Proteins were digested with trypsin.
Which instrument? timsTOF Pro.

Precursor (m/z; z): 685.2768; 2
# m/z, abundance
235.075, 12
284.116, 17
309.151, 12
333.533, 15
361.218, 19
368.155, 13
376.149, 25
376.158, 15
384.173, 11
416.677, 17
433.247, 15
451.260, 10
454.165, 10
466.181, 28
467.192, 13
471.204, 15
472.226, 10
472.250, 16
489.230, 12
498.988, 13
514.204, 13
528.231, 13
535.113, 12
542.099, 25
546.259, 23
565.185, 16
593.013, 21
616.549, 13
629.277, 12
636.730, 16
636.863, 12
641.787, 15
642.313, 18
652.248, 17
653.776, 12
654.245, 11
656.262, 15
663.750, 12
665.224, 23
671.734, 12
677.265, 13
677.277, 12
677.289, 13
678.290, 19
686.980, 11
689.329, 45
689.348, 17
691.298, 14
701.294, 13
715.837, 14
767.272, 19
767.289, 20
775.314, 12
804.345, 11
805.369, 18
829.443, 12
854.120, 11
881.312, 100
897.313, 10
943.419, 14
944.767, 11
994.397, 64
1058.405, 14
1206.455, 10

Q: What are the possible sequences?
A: M(ox)DLLNDADMC(cam)R
Reliability: very high, 99%

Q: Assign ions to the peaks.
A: 235.075 (a(2)), 376.149 (b(3)), 466.181 (y(3)), 489.230 (b(4)), 652.248 (y(5)), 767.272 (y(6)), 881.312 (y(7)), 994.397 (y(8))

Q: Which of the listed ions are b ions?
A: b3 and b4.